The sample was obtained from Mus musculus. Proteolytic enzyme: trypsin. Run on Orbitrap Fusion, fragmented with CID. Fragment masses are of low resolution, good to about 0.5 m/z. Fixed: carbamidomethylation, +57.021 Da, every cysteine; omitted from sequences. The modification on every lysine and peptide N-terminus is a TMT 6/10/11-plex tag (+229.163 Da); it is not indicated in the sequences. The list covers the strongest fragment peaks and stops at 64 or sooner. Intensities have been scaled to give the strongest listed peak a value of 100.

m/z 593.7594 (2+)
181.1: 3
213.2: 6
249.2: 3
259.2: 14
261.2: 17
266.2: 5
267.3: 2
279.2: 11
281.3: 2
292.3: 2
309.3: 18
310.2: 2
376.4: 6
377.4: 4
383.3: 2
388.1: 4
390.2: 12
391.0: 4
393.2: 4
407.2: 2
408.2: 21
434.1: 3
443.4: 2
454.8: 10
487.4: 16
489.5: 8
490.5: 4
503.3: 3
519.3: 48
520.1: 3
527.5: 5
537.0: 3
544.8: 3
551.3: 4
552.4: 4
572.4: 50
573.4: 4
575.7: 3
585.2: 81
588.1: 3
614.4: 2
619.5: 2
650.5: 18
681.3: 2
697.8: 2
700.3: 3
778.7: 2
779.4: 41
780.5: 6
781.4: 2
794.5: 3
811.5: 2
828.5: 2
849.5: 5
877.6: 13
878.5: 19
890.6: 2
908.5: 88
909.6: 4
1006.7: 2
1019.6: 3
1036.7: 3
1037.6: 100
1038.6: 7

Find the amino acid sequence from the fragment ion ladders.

Neutral mass 1185.504 Da (precursor m/z 593.7594, 2+).

y ladder from the C-terminus, baseline water + proton = 19.018:
y2 279.2: +260.2 = perhaps E + M, or F + L/I, or L/I + M(+15.99), or P + Y (order unknown)
y3 408.2: +129.0 = E
y5 700.3: +292.1 = perhaps E + Y (order unknown)
Remainder from the last y ion to MH+: 486.2 = perhaps A + W, or C(+57.02) + P, or E + Q, or R + T, after taking off the terminal +229.16 (order unknown)

b ions read from the N-terminal end; the starting point is a proton (1.007):
b2 487.4: +486.4 = perhaps A + W, or C(+57.02) + P, or E + Q, or R + T, after taking off the terminal +229.16 (order unknown)
b3 650.5: +163.1 = Y
b4 779.4: +128.9 = E
b5 908.5: +129.1 = E
b6 1037.6: +129.1 = E
Remaining mass between the last b ion and MH+ - H2O: 130.9 = M

From these steps alone: {486.4}YEEEM.

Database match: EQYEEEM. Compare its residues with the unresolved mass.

(tmt)-EQ weighs 486.264, for the gap of 486.4.
Whole peptide: calculated 1185.506 Da, measured 1185.504.

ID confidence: secure
Labelled peaks: 261.2 (y2-H2O), 279.2 (y2), 390.2 (y3-H2O), 391.0 (y3-H2O 13C), 408.2 (y3), 487.4 (b2), 585.2 (precursor-H2O++), 650.5 (b3), 700.3 (y5), 779.4 (b4), 780.5 (b4 13C), 908.5 (b5), 909.6 (b5 13C), 1037.6 (b6), 1038.6 (b6 13C)